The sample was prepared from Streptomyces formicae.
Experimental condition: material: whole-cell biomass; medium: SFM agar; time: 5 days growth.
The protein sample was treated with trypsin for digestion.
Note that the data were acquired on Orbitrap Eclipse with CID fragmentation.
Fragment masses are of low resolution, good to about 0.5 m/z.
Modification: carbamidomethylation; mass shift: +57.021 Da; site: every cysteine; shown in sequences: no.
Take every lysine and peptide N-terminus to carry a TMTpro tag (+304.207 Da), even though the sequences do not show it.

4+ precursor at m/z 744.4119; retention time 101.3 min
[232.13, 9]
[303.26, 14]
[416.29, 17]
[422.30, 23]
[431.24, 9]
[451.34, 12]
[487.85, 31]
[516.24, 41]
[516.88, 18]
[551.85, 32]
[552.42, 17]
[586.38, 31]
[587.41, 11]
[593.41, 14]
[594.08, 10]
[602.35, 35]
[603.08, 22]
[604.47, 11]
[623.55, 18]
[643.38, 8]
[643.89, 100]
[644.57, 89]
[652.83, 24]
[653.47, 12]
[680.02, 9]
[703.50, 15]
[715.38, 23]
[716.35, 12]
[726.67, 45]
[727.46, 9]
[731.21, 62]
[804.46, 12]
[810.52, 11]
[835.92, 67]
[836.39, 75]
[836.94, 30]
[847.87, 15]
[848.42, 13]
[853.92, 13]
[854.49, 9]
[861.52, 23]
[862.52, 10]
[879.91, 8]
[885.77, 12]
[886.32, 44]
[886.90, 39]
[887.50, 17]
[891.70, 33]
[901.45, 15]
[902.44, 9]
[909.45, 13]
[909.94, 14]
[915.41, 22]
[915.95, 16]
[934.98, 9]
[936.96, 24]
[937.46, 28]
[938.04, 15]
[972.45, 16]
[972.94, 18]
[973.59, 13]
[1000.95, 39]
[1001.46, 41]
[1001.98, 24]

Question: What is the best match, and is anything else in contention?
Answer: TVVVTGIGATTPLGGDAASTWEGLLAGR
Probability correct: 99%

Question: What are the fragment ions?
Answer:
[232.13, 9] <y2>
[303.26, 14] <y3>
[416.29, 17] <y4>
[422.30, 23] <none>
[431.24, 9] <none>
[451.34, 12] <y8^2>
[487.85, 31] <none>
[516.24, 41] <none>
[516.88, 18] <none>
[551.85, 32] <none>
[552.42, 17] <none>
[586.38, 31] <y6>
[587.41, 11] <y6 M+1>
[593.41, 14] <none>
[594.08, 10] <none>
[602.35, 35] <none>
[603.08, 22] <none>
[604.47, 11] <b3>
[623.55, 18] <none>
[643.38, 8] <none>
[643.89, 100] <none>
[644.57, 89] <none>
[652.83, 24] <none>
[653.47, 12] <none>
[680.02, 9] <none>
[703.50, 15] <b4>
[715.38, 23] <y7>
[716.35, 12] <y7 M+1>
[726.67, 45] <none>
[727.46, 9] <none>
[731.21, 62] <y15^2>
[804.46, 12] <b5>
[810.52, 11] <none>
[835.92, 67] <none>
[836.39, 75] <y17^2>
[836.94, 30] <none>
[847.87, 15] <none>
[848.42, 13] <none>
[853.92, 13] <none>
[854.49, 9] <none>
[861.52, 23] <b6>
[862.52, 10] <b6 M+1>
[879.91, 8] <none>
[885.77, 12] <none>
[886.32, 44] <y18^2>
[886.90, 39] <none>
[887.50, 17] <none>
[891.70, 33] <none>
[901.45, 15] <y8>
[902.44, 9] <y8 M+1>
[909.45, 13] <none>
[909.94, 14] <none>
[915.41, 22] <none>
[915.95, 16] <none>
[934.98, 9] <none>
[936.96, 24] <none>
[937.46, 28] <y19^2>
[938.04, 15] <none>
[972.45, 16] <none>
[972.94, 18] <y20^2>
[973.59, 13] <none>
[1000.95, 39] <none>
[1001.46, 41] <y21^2>
[1001.98, 24] <none>

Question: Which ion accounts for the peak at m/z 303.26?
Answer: The peak at m/z 303.26 is the ion y3, which here means the last 3 residues (AGR), charge 1+.

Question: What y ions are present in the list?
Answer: y2, y3, y4, y6, y7, y8, y15, y17, y18, y19, y20 and y21.

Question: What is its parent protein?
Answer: 3-oxoacyl-[acyl-carrier-protein] synthase 2 (KY5_2468, A0A291Q7I7), residues 7 to 34.

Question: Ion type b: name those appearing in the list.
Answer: b3, b4, b5 and b6.